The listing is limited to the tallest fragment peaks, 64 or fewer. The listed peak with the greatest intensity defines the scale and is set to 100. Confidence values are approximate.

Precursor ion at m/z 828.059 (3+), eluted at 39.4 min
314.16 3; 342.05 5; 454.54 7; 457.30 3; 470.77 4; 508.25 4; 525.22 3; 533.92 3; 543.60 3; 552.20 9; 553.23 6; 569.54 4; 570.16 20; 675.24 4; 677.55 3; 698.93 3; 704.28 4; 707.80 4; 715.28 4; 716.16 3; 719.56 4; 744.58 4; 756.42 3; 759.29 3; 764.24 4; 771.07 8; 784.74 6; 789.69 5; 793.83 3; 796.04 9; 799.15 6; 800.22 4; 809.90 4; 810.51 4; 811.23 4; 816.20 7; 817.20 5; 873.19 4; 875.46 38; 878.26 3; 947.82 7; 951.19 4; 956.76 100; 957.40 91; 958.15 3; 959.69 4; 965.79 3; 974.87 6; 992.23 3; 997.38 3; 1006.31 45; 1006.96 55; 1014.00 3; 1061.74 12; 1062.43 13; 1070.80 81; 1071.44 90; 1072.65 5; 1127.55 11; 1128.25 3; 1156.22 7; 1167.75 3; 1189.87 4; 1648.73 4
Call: NGGLEVYTGNYEDYLFQKSER, probability 99%
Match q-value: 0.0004; Protein: ATP-binding cassette subfamily F protein uup (C8U37_1084, A0A2T5IKT8); Species: Trichococcus patagoniensis
Peak labels:
956.76  y15++
1071.44  y17++
1006.96  y16++
875.46  y14++
570.16  b6
1061.74  y17-H2O++
1127.55  y18++
552.20  b6-H2O
796.04  y12++
1156.22  y19++
342.05  b4
1648.73  y13
715.28  b7-H2O

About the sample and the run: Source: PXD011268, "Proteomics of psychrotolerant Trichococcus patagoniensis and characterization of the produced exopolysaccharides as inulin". The biological source of the sample is Trichococcus patagoniensis. Conditions of this sample: strain: DSM 18806T; material: cells; treatment: growth at 30 °C; extract: French press lysate, in-gel tryptic digest; fraction: gel slice a. Digestion of the proteins employed trypsin. Instrument: LTQ Orbitrap, CID. MS2 resolution: low (0.5 m/z tolerance).